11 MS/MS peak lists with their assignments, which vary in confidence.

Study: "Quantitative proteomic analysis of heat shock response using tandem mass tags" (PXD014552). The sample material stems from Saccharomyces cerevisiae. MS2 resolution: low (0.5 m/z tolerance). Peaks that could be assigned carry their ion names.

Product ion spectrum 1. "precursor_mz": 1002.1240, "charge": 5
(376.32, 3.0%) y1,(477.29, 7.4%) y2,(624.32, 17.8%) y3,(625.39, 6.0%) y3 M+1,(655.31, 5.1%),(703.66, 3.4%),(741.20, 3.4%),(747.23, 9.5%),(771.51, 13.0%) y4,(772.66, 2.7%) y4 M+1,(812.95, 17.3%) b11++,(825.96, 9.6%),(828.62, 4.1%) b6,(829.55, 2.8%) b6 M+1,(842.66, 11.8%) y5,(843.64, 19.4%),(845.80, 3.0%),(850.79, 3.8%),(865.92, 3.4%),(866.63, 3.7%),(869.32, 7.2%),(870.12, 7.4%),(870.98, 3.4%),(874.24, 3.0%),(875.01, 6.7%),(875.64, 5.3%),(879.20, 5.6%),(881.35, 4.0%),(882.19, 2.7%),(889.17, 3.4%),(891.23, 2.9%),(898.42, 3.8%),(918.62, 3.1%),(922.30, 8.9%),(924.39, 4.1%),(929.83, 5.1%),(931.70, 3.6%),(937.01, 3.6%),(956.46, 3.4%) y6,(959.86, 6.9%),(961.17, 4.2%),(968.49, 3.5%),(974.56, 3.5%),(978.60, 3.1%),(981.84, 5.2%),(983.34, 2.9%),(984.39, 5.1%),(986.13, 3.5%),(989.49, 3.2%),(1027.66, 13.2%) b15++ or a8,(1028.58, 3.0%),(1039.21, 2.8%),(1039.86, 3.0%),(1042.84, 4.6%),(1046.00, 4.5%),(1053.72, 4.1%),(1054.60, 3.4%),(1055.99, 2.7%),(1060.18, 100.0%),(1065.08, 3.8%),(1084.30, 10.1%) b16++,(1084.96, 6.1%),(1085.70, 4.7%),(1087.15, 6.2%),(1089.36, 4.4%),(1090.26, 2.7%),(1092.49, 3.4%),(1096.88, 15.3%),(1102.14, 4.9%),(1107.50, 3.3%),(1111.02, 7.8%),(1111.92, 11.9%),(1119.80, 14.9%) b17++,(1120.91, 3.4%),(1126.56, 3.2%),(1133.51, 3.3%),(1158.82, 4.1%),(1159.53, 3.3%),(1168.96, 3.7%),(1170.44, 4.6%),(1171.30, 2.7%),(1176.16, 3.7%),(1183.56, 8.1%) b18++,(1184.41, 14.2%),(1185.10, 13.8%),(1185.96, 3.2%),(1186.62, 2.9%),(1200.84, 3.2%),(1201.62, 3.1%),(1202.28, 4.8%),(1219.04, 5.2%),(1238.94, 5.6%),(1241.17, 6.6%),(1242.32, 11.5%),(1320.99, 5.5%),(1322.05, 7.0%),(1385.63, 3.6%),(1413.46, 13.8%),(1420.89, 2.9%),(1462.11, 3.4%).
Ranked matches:
- [TMT6plex]-AAELDVLNDPK[TMT6plex]IGC[Carbamidomethyl]VLAQC[Carbamidomethyl]LFDEDIVNEIAEHNAFFTK[TMT6plex] (confidence 99%)
Mods: a TMT 6/10/11-plex tag on the N-terminus, a TMT 6/10/11-plex tag on K11, carbamidomethylation on C14, carbamidomethylation on C19 and a TMT 6/10/11-plex tag on K38
Measured neutral mass: 5005.584 Da

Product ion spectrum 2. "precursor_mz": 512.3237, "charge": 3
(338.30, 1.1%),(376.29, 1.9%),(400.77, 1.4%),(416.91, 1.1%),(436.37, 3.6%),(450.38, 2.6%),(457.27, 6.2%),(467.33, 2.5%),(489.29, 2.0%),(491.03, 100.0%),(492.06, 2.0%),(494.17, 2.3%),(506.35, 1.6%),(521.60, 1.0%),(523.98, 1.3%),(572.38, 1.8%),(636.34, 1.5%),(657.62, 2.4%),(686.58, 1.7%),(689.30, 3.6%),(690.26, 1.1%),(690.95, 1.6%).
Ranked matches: none found
Measured neutral mass: 1533.949 Da

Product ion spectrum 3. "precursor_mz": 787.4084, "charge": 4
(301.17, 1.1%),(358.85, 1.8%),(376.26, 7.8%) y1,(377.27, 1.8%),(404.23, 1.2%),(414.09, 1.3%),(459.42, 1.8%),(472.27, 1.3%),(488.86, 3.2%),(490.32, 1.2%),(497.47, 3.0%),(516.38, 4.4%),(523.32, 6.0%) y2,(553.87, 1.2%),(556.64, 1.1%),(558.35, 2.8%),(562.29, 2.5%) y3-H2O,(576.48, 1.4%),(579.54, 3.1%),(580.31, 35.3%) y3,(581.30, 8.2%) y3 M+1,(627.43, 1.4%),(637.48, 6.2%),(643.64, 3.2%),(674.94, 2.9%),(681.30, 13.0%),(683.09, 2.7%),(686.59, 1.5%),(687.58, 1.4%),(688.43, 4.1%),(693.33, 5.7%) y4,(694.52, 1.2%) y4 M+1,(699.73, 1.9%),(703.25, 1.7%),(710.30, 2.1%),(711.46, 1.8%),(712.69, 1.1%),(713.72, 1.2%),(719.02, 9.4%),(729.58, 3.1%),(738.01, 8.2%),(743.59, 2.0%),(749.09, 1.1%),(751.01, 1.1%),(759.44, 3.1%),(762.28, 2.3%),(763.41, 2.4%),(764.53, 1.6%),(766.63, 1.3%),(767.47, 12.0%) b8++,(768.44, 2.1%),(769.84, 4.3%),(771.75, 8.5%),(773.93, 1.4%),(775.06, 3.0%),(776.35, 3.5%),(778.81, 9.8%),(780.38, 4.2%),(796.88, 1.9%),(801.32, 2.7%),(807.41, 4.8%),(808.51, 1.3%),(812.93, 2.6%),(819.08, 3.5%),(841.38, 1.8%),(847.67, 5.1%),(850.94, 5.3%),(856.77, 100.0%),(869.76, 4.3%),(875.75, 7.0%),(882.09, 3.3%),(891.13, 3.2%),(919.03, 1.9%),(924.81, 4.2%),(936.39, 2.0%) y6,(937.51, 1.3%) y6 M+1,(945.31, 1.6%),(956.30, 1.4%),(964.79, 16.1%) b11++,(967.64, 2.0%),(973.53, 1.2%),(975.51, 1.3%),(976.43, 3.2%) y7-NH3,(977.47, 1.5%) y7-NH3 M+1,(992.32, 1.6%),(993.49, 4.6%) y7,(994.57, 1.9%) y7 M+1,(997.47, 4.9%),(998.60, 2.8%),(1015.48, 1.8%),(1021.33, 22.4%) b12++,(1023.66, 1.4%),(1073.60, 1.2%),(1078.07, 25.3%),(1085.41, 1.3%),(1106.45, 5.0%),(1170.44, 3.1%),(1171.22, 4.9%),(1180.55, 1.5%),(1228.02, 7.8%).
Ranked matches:
- [TMT6plex]-FK[TMT6plex]NTYEYEC[Carbamidomethyl]SFLLGENIGM[Oxidation]K[TMT6plex] (confidence 99%)
Mods: a TMT 6/10/11-plex tag on the N-terminus, a TMT 6/10/11-plex tag on K2, carbamidomethylation on C9, oxidation on M19 and a TMT 6/10/11-plex tag on K20
Measured neutral mass: 3145.604 Da

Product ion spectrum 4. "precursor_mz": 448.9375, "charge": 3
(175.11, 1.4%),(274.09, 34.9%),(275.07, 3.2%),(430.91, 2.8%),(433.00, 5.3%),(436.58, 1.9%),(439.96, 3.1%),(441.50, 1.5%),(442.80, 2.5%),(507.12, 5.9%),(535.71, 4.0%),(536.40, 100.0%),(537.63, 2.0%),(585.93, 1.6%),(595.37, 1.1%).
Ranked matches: unknown
Measured neutral mass: 1343.791 Da

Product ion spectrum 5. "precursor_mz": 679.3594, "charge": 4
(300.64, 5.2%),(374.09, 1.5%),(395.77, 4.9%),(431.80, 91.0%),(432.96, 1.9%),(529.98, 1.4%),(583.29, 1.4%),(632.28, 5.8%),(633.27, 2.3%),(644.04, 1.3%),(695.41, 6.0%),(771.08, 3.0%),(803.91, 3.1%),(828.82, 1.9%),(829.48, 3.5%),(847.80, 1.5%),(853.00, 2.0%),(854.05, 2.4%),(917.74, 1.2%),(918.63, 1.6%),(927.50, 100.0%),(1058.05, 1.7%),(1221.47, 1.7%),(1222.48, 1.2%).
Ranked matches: no confident match
Measured neutral mass: 2713.408 Da

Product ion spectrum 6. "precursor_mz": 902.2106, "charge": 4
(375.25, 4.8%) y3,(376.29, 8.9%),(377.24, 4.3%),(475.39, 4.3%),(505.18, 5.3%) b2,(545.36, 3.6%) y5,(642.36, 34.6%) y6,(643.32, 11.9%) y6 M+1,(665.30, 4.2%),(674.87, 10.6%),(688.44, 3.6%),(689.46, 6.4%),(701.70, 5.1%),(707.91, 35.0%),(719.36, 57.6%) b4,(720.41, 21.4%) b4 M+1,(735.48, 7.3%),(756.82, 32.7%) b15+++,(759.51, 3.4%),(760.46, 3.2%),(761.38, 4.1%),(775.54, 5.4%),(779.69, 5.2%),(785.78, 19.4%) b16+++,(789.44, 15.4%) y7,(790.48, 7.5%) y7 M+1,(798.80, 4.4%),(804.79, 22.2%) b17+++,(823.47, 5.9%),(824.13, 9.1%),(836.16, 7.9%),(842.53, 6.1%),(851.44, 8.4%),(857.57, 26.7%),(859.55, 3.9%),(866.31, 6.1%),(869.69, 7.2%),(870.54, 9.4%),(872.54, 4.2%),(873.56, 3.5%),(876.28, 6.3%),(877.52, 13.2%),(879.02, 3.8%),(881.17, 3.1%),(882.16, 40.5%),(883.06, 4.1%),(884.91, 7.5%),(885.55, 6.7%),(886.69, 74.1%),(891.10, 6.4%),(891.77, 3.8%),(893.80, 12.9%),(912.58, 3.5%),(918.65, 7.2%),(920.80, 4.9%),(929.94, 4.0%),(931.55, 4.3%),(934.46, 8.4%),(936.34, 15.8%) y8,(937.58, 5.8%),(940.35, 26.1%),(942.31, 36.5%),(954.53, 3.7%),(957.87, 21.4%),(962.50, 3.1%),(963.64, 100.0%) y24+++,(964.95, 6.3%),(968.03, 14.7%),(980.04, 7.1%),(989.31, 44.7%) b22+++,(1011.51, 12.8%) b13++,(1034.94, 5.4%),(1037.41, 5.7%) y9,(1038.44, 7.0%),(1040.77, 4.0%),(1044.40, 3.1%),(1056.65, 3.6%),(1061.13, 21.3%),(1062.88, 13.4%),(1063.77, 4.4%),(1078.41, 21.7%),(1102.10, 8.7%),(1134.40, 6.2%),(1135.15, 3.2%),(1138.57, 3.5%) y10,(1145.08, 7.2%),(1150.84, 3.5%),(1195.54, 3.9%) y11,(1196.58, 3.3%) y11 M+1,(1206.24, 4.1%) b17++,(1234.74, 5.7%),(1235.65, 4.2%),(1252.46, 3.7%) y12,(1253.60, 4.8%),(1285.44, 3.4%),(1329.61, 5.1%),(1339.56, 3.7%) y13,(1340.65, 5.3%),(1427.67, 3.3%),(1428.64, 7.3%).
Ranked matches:
- [TMT6plex]-C[Carbamidomethyl]DVDVRK[TMT6plex]ELYGNIVM[Oxidation]SGGTTM[Oxidation]FPGIAER (confidence 99%)
Mods: a TMT 6/10/11-plex tag on the N-terminus, carbamidomethylation on C1, a TMT 6/10/11-plex tag on K7, oxidation on M15 and oxidation on M21
Measured neutral mass: 3604.813 Da

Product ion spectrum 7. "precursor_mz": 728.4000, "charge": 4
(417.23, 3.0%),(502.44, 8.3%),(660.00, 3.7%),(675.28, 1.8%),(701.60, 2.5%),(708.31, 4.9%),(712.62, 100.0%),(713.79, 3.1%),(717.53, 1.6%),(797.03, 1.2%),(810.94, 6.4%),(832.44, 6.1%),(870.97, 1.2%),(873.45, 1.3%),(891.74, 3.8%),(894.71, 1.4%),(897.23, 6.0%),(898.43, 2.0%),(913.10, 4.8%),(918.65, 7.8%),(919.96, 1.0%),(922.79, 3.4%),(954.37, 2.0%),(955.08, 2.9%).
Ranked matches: unassigned
Measured neutral mass: 2909.571 Da

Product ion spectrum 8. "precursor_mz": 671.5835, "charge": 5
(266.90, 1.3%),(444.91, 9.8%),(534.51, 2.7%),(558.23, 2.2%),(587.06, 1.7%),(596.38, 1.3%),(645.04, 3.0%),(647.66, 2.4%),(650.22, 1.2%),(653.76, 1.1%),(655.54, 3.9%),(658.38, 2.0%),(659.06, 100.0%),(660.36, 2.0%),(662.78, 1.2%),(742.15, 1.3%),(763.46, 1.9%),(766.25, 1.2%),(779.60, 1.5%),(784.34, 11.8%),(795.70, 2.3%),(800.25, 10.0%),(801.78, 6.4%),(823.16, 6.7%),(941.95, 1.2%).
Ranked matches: unassigned
Measured neutral mass: 3352.881 Da

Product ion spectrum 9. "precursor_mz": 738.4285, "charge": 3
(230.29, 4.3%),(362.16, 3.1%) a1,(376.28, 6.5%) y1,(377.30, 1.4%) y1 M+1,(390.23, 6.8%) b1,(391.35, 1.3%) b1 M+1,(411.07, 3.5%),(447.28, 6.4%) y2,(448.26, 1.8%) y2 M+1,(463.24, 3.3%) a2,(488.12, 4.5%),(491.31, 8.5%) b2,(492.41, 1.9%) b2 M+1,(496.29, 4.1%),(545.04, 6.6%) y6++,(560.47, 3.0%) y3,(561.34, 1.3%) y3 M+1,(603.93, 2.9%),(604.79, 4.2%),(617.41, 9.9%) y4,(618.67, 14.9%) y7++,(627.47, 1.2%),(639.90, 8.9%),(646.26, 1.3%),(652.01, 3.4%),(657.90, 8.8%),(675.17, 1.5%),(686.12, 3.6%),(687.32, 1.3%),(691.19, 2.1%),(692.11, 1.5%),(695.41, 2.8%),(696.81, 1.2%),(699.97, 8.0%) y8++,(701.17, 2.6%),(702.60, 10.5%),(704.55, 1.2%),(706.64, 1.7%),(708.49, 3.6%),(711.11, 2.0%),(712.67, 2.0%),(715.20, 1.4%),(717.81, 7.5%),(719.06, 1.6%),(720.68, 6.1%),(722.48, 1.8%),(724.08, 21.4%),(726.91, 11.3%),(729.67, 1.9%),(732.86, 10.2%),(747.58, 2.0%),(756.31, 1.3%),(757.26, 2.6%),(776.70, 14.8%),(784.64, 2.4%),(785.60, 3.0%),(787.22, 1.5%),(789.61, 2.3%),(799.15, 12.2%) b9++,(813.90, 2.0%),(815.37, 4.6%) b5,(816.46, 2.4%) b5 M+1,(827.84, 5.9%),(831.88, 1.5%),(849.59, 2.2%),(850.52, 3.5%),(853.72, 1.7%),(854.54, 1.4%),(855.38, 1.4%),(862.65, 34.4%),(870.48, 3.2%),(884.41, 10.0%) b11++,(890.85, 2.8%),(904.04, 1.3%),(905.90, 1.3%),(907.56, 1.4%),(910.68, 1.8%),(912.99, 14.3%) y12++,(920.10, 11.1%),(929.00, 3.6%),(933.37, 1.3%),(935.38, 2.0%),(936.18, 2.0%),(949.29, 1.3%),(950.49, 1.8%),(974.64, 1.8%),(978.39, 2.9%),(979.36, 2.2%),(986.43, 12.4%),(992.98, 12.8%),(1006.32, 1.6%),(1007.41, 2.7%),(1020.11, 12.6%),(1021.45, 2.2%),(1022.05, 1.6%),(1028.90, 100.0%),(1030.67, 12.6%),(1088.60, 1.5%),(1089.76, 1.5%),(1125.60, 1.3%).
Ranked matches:
- [TMT6plex]-C[Carbamidomethyl]TPNLYFNK[TMT6plex]GLAK[TMT6plex] (confidence 99%)
Mods: a TMT 6/10/11-plex tag on the N-terminus, carbamidomethylation on C1, a TMT 6/10/11-plex tag on K9 and a TMT 6/10/11-plex tag on K13
Measured neutral mass: 2212.264 Da

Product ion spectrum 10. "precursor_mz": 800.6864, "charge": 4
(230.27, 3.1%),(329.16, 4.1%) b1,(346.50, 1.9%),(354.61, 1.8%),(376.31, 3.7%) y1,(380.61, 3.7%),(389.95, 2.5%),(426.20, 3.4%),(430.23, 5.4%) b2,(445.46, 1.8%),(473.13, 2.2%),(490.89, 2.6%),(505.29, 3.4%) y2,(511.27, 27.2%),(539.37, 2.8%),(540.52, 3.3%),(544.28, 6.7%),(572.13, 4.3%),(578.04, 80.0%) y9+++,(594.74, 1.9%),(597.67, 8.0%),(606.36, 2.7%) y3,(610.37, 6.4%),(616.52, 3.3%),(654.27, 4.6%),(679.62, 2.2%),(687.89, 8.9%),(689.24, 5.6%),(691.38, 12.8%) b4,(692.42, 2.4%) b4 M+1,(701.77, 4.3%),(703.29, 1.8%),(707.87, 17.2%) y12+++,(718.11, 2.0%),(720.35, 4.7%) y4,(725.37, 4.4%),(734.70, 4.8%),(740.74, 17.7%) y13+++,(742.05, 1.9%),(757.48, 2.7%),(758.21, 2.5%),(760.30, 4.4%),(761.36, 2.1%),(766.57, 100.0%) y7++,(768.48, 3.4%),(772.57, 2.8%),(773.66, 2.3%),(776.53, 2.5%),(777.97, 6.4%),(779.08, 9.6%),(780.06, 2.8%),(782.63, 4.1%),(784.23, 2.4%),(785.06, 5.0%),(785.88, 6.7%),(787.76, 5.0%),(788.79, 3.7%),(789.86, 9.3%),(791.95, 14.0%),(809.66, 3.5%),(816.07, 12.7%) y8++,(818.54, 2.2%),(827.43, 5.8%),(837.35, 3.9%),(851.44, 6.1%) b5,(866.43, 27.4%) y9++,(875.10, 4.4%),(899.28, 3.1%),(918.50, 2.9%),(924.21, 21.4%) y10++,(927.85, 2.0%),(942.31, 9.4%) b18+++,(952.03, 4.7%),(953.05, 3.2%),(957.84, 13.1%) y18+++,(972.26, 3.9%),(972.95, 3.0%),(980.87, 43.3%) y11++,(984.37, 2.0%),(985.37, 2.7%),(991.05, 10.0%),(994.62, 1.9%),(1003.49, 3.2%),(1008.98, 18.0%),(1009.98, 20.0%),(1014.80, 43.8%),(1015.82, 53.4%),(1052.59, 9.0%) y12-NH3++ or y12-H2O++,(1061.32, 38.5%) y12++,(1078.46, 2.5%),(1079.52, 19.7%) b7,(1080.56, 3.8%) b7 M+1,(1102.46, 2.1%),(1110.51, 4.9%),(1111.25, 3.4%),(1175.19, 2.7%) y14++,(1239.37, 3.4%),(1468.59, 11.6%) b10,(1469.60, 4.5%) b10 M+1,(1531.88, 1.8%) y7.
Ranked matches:
- [TMT6plex]-VTFNC[Carbamidomethyl]EVC[Carbamidomethyl]NDTVPK[TMT6plex]K[TMT6plex]NTEK[TMT6plex] (confidence 99%)
Mods: a TMT 6/10/11-plex tag on the N-terminus, carbamidomethylation on C5, carbamidomethylation on C8, a TMT 6/10/11-plex tag on K14, a TMT 6/10/11-plex tag on K15 and a TMT 6/10/11-plex tag on K19
Measured neutral mass: 3198.716 Da

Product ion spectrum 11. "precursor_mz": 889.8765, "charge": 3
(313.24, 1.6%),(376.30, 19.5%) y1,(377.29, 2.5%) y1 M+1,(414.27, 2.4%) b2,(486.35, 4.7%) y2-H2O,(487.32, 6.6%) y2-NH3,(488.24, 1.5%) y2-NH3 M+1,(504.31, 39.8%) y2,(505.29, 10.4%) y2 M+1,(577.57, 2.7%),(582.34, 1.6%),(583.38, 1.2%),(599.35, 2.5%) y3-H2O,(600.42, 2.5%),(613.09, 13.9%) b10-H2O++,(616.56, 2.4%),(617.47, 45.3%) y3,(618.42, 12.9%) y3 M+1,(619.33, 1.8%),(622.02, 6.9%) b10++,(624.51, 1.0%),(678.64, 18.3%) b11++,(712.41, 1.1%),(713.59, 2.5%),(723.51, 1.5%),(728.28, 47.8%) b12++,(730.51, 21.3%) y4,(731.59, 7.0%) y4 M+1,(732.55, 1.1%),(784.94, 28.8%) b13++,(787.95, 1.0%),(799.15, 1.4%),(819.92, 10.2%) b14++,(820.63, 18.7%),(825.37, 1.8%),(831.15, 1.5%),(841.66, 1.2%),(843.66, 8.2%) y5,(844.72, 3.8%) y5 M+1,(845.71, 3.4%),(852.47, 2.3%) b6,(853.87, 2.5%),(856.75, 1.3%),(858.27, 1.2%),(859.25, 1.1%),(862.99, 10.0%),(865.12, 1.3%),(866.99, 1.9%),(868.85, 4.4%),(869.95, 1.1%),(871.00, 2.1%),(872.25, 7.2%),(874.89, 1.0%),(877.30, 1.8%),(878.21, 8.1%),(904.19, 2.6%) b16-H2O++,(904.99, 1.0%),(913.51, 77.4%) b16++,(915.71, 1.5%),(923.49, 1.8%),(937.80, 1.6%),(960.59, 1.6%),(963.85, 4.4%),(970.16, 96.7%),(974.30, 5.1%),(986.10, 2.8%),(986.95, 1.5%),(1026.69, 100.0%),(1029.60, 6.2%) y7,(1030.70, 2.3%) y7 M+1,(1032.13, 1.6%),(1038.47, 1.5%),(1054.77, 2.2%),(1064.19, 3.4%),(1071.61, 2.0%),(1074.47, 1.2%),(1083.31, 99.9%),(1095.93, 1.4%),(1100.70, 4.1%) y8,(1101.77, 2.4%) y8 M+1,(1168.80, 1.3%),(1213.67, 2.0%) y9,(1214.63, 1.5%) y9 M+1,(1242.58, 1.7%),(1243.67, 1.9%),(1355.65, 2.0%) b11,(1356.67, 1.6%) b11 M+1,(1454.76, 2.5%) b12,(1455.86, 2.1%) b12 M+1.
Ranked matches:
- [TMT6plex]-AIPIVEAM[Oxidation]TALVLADALLIQK[TMT6plex] (confidence 99%)
Mods: a TMT 6/10/11-plex tag on the N-terminus, oxidation on M8 and a TMT 6/10/11-plex tag on K21
Measured neutral mass: 2666.608 Da